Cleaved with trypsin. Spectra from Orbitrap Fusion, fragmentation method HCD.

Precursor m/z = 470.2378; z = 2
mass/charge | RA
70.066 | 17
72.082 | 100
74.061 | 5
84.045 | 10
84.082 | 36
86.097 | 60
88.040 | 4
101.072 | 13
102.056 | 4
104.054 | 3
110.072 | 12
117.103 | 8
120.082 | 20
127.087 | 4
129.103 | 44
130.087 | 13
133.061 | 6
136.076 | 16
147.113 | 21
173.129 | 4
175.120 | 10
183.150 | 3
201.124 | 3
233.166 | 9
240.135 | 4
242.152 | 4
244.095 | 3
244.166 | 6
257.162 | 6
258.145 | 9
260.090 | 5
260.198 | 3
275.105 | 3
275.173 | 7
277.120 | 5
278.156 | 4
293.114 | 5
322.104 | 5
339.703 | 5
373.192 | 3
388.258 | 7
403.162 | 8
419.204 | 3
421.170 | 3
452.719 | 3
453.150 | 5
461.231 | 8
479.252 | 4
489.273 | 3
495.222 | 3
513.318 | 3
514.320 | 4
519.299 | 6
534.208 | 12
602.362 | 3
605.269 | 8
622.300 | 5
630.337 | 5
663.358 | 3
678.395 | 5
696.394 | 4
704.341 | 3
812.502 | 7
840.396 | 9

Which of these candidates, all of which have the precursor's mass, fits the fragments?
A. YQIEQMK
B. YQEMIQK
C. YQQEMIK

YQEMIQK, choice B. b and y ions with a match: 2 for A, 5 for B and 2 for C.

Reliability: very likely
Interpreted peaks: 147.113 y1 +K, 275.173 y2 +Q, 388.258 y3 +I, 519.299 y4 +M, 421.170 b3 +YQE, 129.103 y1-H2O, 130.087 y1-NH3, 257.162 y2-H2O, 258.145 y2-NH3, 630.337 y5-H2O, 275.105 b2-NH3, 403.162 b3-H2O, 534.208 b4-H2O, 461.231 parent-H2O²⁺, 373.192 internal MIQ, 84.045 immonium E-H2O, 84.082 immonium K-NH3, 86.097 immonium L/I, 101.072 immonium Q, 102.056 immonium E, 104.054 immonium M, 136.076 immonium Y